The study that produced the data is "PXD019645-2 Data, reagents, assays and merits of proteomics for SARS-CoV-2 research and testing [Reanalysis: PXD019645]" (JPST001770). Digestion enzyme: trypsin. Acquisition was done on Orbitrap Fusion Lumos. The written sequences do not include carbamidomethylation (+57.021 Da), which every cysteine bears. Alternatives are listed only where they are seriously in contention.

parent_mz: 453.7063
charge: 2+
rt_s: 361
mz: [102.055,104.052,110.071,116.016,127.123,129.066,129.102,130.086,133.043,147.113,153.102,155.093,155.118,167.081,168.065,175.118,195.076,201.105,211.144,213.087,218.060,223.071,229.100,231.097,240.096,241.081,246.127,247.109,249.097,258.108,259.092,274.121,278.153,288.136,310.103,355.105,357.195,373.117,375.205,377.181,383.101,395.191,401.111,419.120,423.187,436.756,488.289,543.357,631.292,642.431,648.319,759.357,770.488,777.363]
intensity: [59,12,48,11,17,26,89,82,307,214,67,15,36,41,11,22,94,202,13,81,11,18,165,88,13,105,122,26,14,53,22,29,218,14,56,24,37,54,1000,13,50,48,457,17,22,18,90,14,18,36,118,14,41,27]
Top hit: EECIPMK
P(correct): 99%
Other possibilities: none found
Mods: only the fixed ones; Elemental formula: C37H63N9O13S2; Monoisotopic mass: 905.3987 Da; Intensity explained: 78%; Backbone bonds with an ion: 6 of 6; Precursor neutral mass: 905.398 Da; Order taken from the database: none
Assigned peaks: 147.113 -> y1 | 278.153 -> y2 | 375.205 -> y3 | 488.289 -> y4 | 648.319 -> y5 | 777.363 -> y6 | 259.092 -> b2 | 419.120 -> b3 | 129.102 -> y1-H2O | 130.086 -> y1-NH3 | 357.195 -> y3-H2O | 631.292 -> y5-NH3 | 759.357 -> y6-H2O | 241.081 -> b2-H2O | 401.111 -> b3-H2O | 102.055 -> a1 | 231.097 -> a2 | 201.105 -> PM-CO internal | 211.144 -> IP internal | 229.100 -> PM internal | 246.127 -> CI-CO internal | 274.121 -> CI internal | 104.052 -> immonium M | 133.043 -> immonium C(cam)